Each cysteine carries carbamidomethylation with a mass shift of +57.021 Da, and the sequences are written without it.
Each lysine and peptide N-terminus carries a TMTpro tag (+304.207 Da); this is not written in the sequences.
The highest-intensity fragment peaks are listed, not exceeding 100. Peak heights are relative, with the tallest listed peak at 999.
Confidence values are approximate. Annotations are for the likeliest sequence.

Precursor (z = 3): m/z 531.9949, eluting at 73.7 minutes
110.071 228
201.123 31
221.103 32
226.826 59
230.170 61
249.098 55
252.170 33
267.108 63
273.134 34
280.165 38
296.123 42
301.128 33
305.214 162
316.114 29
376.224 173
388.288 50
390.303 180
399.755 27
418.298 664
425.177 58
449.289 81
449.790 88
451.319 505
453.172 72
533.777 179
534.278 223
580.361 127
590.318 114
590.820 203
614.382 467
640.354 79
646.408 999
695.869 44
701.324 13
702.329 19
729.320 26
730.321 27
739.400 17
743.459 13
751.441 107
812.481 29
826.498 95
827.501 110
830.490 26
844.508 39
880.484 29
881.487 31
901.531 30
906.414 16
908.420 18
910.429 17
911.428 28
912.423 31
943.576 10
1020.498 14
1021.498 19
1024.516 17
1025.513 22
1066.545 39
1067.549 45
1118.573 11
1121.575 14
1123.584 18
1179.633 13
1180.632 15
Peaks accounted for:
b3	646.408
b1	418.298
y1	451.319
a1	390.303
tag ion	305.214
y2	580.361
b6	901.531
b5-H2O	812.481
b5	830.490
b4	743.459
Putative IDs: {"IDIPSAIEK": "99%"}
Cleavages seen: 7 of 8
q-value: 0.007
Protein match: Threonylcarbamoyl-AMP synthase (Bd0344, Q6MQW0)
Residues: 35-43
Neutral mass: 1592.963 Da
Residues the ladder does not order: D2-I3
Another precursor seems to contribute: LLDPTVIGEEHYK, 4+, precursor 531.31. Ions: y2 614.382, y3 751.441, b5 844.508, y4 880.484, b6 943.576, y6 1066.545, y7 1179.633

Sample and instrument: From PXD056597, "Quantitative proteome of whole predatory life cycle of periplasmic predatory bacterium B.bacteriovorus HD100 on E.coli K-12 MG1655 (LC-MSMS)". This sample is of Bdellovibrio bacteriovorus HD100 origin. The sample: strain: HD100 and K-12 MG1655; material: cell pellet; genotype: wild type; medium: Ca/HEPES buffer. Enzyme: trypsin. The instrument was Orbitrap Fusion Lumos.